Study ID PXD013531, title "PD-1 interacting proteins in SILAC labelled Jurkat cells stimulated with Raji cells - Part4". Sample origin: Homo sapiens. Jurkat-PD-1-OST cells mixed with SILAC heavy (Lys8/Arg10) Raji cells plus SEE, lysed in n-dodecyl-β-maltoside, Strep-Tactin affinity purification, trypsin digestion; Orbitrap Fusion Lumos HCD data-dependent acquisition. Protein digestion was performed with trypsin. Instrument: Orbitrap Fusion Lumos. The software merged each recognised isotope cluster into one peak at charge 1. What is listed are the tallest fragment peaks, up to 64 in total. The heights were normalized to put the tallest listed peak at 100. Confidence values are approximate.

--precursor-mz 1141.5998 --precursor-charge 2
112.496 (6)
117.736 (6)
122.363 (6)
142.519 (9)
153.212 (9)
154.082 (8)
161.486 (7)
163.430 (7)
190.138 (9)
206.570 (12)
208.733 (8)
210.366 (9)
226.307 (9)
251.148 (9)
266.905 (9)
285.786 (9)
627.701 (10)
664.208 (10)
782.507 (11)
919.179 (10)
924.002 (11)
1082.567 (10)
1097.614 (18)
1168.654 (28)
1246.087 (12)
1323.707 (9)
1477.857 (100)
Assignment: EVTDTQMPLVAPVILPEMYK(+8), probability 0.60; something unlisted, probability 0.40
Precursor neutral mass: 2281.185 Da
What each peak is:
1477.857 → y13
1168.654 → y10
1097.614 → y9